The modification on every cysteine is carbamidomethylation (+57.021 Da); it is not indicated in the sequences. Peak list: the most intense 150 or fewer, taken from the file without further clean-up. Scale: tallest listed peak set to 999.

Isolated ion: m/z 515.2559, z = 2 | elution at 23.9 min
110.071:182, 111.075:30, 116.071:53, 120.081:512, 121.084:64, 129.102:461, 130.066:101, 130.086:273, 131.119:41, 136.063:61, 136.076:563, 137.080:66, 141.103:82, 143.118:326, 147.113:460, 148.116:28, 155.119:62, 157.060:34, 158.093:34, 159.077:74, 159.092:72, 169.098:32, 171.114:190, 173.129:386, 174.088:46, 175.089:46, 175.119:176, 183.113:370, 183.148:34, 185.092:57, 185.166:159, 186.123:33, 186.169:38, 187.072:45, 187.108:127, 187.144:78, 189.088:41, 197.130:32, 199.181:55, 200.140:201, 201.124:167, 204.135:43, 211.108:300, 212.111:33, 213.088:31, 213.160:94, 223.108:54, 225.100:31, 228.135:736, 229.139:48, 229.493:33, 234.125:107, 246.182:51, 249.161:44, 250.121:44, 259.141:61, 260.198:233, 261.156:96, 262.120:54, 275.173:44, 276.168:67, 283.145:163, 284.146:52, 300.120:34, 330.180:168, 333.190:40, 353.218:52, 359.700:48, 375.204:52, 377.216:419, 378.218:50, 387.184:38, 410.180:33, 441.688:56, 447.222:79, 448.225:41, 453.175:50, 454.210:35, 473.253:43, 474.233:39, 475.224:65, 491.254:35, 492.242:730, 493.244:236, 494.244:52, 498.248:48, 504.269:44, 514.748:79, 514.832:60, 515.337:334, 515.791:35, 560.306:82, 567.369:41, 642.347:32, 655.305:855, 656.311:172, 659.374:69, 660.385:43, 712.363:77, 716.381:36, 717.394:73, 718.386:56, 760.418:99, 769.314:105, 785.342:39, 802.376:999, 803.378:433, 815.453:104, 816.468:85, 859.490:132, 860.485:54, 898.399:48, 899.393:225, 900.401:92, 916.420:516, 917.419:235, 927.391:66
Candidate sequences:
- LNFYDTTR (very strong, 99%)
Chemical formula: C46H68N12O15
Mass error: +4.4 ppm
Matched intensity: 51%
Backbone bonds with an ion: 7 of 7
Order taken from the database: none
Peak assignments:
m/z 120.081: imm F
m/z 121.084: imm F 13C
m/z 136.076: imm Y
m/z 137.080: imm Y 13C
m/z 158.093: y1-NH3+
m/z 175.119: y1+
m/z 200.140: a2+
m/z 211.108: b2-NH3+
m/z 212.111: b2-NH3+ 13C
m/z 228.135: b2+
m/z 229.139: b2+ 13C
m/z 234.125: internal NF-CO
m/z 259.141: y2-NH3+
m/z 262.120: internal NF
m/z 276.168: y2+
m/z 375.204: b3+
m/z 377.216: y3+
m/z 378.218: y3+ 13C
m/z 474.233: y4-H2O+
m/z 492.242: y4+
m/z 493.244: y4+ 13C
m/z 494.244: y4+ 13C2
m/z 655.305: y5+
m/z 656.311: y5+ 13C
m/z 785.342: y6-NH3+
m/z 802.376: y6+
m/z 803.378: y6+ 13C
m/z 899.393: y7-NH3+
m/z 900.401: y7-NH3+ 13C
m/z 916.420: y7+
m/z 917.419: y7+ 13C

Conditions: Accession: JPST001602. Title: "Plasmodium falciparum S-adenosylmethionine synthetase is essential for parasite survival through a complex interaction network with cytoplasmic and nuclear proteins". Recorded for this sample: organism: Plasmodium falciparum; strain: NF54; extract: streptavidin pull-down of biotinylated proteins; method: nanoLC-MS/MS Orbitrap Exploris 480 DDA positive mode. The proteins had been digested by trypsin. Fragmentation method: HCD.